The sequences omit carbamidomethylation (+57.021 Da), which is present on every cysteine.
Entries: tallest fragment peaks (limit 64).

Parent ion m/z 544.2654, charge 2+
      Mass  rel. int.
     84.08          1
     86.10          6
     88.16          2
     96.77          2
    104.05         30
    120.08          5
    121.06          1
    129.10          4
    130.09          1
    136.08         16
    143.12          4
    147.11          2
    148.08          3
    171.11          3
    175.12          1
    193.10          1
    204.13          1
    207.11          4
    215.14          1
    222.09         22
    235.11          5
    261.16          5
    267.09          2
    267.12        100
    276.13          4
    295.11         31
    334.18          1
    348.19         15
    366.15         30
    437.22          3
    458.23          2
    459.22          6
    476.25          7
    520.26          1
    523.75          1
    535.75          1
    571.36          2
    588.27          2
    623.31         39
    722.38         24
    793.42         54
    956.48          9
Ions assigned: y1 at 147.11 | y2 at 204.13 | y3 at 261.16 | y4 at 348.19 | y5 at 476.25 | y6 at 623.31 | y7 at 722.38 | y8 at 793.42 | y9 at 956.48 | b2 at 295.11 | b3 at 366.15 | y1-H2O at 129.10 | y1-NH3 at 130.09 | y5-H2O at 458.23 | y5-NH3 at 459.22 | a2 at 267.12 | p-NH3^2 at 535.75 | int AV-CO at 143.12 | int AV at 171.11 | int YA-CO at 207.11 | int YA at 235.11 | int FQ at 276.13 | int YAV at 334.18 | imm(K-NH3) at 84.08 | imm(M) at 104.05 | imm(F) at 120.08 | imm(Y) at 136.08
Top hit: MYAVFQSGGK
Conf.: 99%
Alternatives: none found
Modifications: none | Calculated mass: 1086.5168 Da | Mass error: -0.5 ppm | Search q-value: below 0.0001 | Protein match: Large ribosomal subunit protein bL21 (rplU, P0AG49) | Location: 1-10 | Organism: Escherichia coli

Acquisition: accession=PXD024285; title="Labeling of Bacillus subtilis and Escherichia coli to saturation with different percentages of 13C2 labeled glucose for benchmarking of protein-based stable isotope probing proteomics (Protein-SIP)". Species listed for the study: Escherichia coli and Bacillus subtilis subsp. subtilis 6051-HGW. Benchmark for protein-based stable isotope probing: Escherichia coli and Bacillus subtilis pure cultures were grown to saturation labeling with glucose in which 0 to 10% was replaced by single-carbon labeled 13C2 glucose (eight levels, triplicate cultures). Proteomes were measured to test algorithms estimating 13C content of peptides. Sample details: strain: K12; material: cells; medium: M9 minimal medium with glucose; treatment: glucose-2-13C labeling; dose: 0% 13C2 glucose (natural abundance). The proteins underwent trypsin digestion. Tandem mass spectra were obtained on Q Exactive Plus by means of HCD fragmentation.